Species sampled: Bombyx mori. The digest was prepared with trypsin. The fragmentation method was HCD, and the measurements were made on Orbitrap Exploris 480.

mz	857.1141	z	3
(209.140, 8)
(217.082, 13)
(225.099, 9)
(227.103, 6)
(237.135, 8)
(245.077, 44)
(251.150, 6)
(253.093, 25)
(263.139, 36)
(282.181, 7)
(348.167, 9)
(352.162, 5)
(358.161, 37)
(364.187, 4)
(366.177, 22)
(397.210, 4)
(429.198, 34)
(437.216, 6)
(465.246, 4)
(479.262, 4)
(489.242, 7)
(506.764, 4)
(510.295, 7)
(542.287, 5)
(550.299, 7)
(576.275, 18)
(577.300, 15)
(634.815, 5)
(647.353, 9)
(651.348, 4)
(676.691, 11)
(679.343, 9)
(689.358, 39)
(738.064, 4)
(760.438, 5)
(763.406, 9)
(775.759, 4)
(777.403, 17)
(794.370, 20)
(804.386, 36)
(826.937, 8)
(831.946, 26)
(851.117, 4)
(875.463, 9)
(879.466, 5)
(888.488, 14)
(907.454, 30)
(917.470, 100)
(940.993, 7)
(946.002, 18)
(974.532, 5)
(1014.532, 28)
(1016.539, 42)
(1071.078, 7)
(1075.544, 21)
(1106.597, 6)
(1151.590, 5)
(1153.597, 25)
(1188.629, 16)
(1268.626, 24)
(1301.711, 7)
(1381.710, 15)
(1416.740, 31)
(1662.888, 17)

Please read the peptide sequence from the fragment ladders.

The 3+ precursor ion, m/z 857.1141, has neutral mass 2568.320 Da.

y ions read from the C-terminal end; the starting point is water plus a proton (19.018):
y? 489.242: +470.224 = residues left unassigned
y? 576.275: +87.033 = S
y? 689.358: +113.083 = L/I
y? 804.386: +115.028 = D
y? 917.470: +113.084 = L/I
y? 1016.539: +99.069 = V
y? 1153.597: +137.058 = H
y? 1268.626: +115.029 = D
y? 1381.710: +113.084 = L/I
y? 1662.888: +281.178 = residues left unassigned
Beyond the last y ion, up to the whole peptide (MH+): 906.44 = residues left unassigned

b series (read from the N-terminus; start 1.007, a proton):
b2 245.077: +244.070 = a gap that could be D + E, or M(+15.99) + P
b3 358.161: +113.084 = L/I
b4 429.198: +71.037 = A
b5 542.287: +113.089 = L/I
b6 679.343: +137.056 = H
b7 794.370: +115.027 = D
b8 907.454: +113.084 = L/I
b10 1075.544: +168.090 = a gap that could be A + P
b11 1188.629: +113.085 = L/I
b12 1301.711: +113.082 = L/I
b13 1416.740: +115.029 = D

Result: <244.070>LALHDL<168.090>LLDHVLDLS<470.224>, incomplete where a mass is shown. Leu and Ile weigh the same, so both are written L.

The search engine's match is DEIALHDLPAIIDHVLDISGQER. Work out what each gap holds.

244.070: DE, 244.070 by calculation
168.090: PA, 168.090 by calculation
470.224: GQER, 470.224 by calculation
The whole peptide comes to 2568.318 Da, against 2568.320 measured.

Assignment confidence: near certain, 99%
Peaks accounted for: 209.14 = HV-CO internal | 217.08 = a2 | 225.10 = HD-CO internal | 237.14 = HV internal | 245.08 = b2 | 251.15 = LH internal | 253.09 = HD internal | 282.18 = LPA internal | 352.16 = DHV internal | 358.16 = b3 | 366.18 = LHD internal | 397.21 = DLPA internal | 429.20 = b4 | 437.22 = ALHD internal | 465.25 = IDHV internal | 479.26 = LHDL internal | 489.24 = y4 | 510.30 = PAIID internal | 542.29 = b5 | 576.28 = y5 | 577.30 = y10²⁺ | 634.82 = y11²⁺ | 647.35 = PAIIDH internal | 651.35 = a6 | 679.34 = b6 | 689.36 = y6 | 738.06 = y20³⁺ | 775.76 = y21³⁺ | 777.40 = b14²⁺ | 794.37 = b7 | 804.39 = y7 | 826.94 = b15²⁺ | 831.95 = y15²⁺ | 851.12 = prec-H2O³⁺ | 888.49 = y16²⁺ | 907.45 = b8 | 917.47 = y8 | 940.99 = b17²⁺ | 946.00 = y17²⁺ | 1014.53 = y18²⁺ | 1016.54 = y9 | 1071.08 = y19²⁺ | 1075.54 = b10 | 1106.60 = y20²⁺ | 1153.60 = y10 | 1188.63 = b11 | 1268.63 = y11 | 1301.71 = b12 | 1381.71 = y12 | 1416.74 = b13 | 1662.89 = y15